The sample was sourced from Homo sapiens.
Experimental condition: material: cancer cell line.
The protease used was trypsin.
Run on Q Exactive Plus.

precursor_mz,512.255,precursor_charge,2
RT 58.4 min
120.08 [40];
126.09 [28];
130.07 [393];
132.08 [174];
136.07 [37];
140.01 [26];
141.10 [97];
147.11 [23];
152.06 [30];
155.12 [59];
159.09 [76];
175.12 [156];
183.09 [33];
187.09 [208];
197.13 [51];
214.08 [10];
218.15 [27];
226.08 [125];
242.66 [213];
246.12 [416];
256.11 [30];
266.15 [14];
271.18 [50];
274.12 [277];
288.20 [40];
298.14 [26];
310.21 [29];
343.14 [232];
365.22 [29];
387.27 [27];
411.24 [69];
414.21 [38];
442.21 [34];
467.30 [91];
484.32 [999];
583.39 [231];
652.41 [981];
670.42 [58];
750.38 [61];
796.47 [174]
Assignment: SWS[+79.9663]VPVIR
Probability: 99%
Chemical formula: C44H71N12O14P; Backbone bonds with an ion: 6 of 7; Measured neutral mass: 1022.495 Da
Fragment annotation: y1 = 175.12 | y2 = 288.20 | y3 = 387.27 | y4 = 484.32 | y4++ = 242.66 | y5 = 583.39 | y6 = 750.38 | b2 = 274.12 | y2-NH3 = 271.18 | y4-NH3 = 467.30 | y6-H3PO4 = 652.41 | b2-H2O = 256.11 | b3-H3PO4 = 343.14 | b4-H3PO4 = 442.21 | a2 = 246.12 | int VP = 197.13 | int PVI = 310.21 | immonium W = 159.09